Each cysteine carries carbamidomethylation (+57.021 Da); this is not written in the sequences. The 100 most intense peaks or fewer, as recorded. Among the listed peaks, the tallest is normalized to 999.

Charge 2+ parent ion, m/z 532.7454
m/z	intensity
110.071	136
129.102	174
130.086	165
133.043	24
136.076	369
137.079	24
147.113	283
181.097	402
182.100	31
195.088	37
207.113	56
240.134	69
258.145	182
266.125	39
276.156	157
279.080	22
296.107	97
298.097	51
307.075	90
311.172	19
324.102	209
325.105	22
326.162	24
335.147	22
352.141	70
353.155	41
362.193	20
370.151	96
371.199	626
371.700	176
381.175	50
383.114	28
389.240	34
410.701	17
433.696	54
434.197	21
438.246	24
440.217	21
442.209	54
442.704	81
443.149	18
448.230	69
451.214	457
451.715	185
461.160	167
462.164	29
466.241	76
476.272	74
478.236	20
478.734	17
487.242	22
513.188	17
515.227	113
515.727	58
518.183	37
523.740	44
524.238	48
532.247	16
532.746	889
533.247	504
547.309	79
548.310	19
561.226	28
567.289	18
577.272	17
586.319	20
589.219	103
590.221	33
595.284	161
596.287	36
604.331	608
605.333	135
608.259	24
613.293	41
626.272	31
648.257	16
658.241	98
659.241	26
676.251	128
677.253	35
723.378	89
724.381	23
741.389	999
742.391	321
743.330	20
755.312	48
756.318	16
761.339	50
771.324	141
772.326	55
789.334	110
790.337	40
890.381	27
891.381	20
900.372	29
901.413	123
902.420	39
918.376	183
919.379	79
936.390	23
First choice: YCHGASIEK - confident
Molecular formula: C45H69N13O15S
Calculated mass: 1063.4757 Da
Mass error: +0.5 ppm
Intensity explained: 82%
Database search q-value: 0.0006
Residues whose order the peaks leave open: none
Assigned peaks: imm(H) = 110.071; y1-H2O = 129.102; y1-NH3 = 130.086; imm(C(cam)) = 133.043; imm(Y) = 136.076; imm(Y) M+1 = 137.079; y1 = 147.113; internal-HG = 195.088; y2-H2O = 258.145; internal-HGA = 266.125; y2 = 276.156; a2 = 296.107; internal-CH = 298.097; b2 = 324.102; b2 M+1 = 325.105; internal-HGAS = 353.155; y7-H2O²⁺ = 362.193; y7²⁺ = 371.199; y7²⁺ M+1 = 371.700; y3 = 389.240; y8-H2O²⁺ = 442.209; y8-NH3²⁺ = 442.704; b3-H2O = 443.149; y8²⁺ = 451.214; y8²⁺ M+1 = 451.715; b3 = 461.160; b3 M+1 = 462.164; y4 = 476.272; b4 = 518.183; p-H2O²⁺ = 523.740; p-H2O²⁺ M+1 = 524.238; p²⁺ = 532.746; p²⁺ M+1 = 533.247; y5 = 547.309; y5 M+1 = 548.310; a5 = 561.226; y6-H2O = 586.319; b5 = 589.219; b5 M+1 = 590.221; y6 = 604.331; y6 M+1 = 605.333; a6 = 648.257; b6-H2O = 658.241; b6-H2O M+1 = 659.241; b6 = 676.251; b6 M+1 = 677.253; y7-H2O = 723.378; y7-H2O M+1 = 724.381; y7 = 741.389; y7 M+1 = 742.391; a7 = 761.339; b7-H2O = 771.324; b7-H2O M+1 = 772.326; b7 = 789.334; b7 M+1 = 790.337; a8 = 890.381; a8 M+1 = 891.381; b8-H2O = 900.372; y8 = 901.413; y8 M+1 = 902.420; b8 = 918.376; b8 M+1 = 919.379

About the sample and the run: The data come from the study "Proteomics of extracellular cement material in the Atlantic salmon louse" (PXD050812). The sample is from Lepeophtheirus salmonis. Sample conditions: material: cement (egg string material); time: adult female; extract: SDS-PAGE gel band at 100 kDa. Protein cleavage by trypsin. Which instrument and fragmentation? Orbitrap Eclipse and HCD.